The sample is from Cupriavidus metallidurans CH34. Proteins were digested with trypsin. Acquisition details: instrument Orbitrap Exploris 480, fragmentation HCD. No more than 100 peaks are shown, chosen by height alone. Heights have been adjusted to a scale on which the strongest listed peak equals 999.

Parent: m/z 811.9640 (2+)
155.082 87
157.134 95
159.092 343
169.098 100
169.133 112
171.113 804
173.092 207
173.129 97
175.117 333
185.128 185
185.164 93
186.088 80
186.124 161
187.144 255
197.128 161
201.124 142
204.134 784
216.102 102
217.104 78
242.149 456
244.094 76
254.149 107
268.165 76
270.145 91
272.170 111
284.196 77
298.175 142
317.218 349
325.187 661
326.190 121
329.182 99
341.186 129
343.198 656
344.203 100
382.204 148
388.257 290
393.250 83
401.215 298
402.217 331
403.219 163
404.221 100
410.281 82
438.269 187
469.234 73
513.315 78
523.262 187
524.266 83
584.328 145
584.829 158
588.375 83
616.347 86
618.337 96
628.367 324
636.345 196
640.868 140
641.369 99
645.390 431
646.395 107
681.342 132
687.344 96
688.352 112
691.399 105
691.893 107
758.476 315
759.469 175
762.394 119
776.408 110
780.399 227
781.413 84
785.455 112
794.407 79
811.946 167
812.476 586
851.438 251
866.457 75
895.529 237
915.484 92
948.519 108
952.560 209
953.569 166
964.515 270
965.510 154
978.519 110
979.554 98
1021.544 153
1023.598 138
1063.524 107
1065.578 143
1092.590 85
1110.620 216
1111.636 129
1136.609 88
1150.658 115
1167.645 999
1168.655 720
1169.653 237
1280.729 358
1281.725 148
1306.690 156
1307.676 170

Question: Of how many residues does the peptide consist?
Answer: Residue count: 18.

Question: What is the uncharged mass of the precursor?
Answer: The m/z less the proton mass (1.00728), all multiplied by 2, is 1621.913 Da.

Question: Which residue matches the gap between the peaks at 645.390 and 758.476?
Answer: Taking the difference yields 113.086, in agreement with leucine or isoleucine (L/I), residue mass 113.084.

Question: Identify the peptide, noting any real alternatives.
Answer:
  GLATIGSAGHLGTVALGK [99%]

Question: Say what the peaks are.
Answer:
204.134  y2
317.218  y3
388.257  y4
588.375  y6
645.390  y7
758.476  y8
895.529  y9
952.560  y10
1023.598  y11
1110.620  y12
1167.645  y13
584.328  y13(2+)
1280.729  y14
640.868  y14(2+)
691.399  y15(2+)
171.113  b2
242.149  b3
343.198  b4
978.519  b11
1136.609  b13
618.337  b14(2+)
1306.690  b15
186.124  y2-H2O
628.367  y7-NH3
325.187  b4-H2O
438.269  b5-H2O
155.082  internal-AT-H2O
157.134  internal-LA-CO
173.092  internal-AT
173.129  internal-TV-CO
185.128  internal-LA
201.124  internal-TV
284.196  internal-VAL
329.182  internal-IGSA
326.190  b4-H2O+i
344.203  b4+i
584.829  y13(2+)+i
641.369  y14(2+)+i
646.395  y7+i
953.569  y10+i
1168.655  y13+i
1169.653  y13+2i
1281.725  y14+i